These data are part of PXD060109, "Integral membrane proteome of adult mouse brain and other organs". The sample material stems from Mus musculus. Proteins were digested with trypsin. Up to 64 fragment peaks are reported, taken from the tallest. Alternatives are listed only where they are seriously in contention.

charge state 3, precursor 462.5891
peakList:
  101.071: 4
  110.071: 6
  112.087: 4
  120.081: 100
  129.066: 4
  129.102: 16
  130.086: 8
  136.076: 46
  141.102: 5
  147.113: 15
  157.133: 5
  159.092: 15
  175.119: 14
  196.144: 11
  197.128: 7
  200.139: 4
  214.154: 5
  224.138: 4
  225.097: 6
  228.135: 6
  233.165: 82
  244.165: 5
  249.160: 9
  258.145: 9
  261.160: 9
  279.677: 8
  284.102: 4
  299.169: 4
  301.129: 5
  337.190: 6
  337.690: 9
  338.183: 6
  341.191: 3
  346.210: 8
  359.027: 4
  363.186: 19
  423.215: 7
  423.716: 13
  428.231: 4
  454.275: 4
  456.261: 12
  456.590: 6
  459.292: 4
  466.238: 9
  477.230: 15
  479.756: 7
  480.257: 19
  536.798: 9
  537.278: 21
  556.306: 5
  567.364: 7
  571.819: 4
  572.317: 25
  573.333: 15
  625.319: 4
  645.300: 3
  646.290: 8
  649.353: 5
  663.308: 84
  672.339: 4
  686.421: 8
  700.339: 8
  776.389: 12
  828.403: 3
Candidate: SHLQAYLNLAQK - 99%
Molecular formula: C62H100N18O18
Error: -0.6 ppm
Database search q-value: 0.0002
Matched peaks:
- 101.071: Q immonium
- 110.071: H immonium
- 129.102: y1-H2O
- 130.086: y1-NH3
- 136.076: Y immonium
- 147.113: y1
- 225.097: b2
- 258.145: y2-NH3
- 299.169: internal NLA
- 338.183: b3
- 346.210: y3
- 456.590: precursor-H2O+++
- 459.292: y4
- 466.238: b4
- 537.278: b5
- 556.306: b10++
- 573.333: y5
- 686.421: y6
- 700.339: b6
Further peaks fit a co-eluting peptide: FIWNSEK (2+), giving b2 261.160, y3 363.186, y4 477.230, y5 663.308, y6 776.389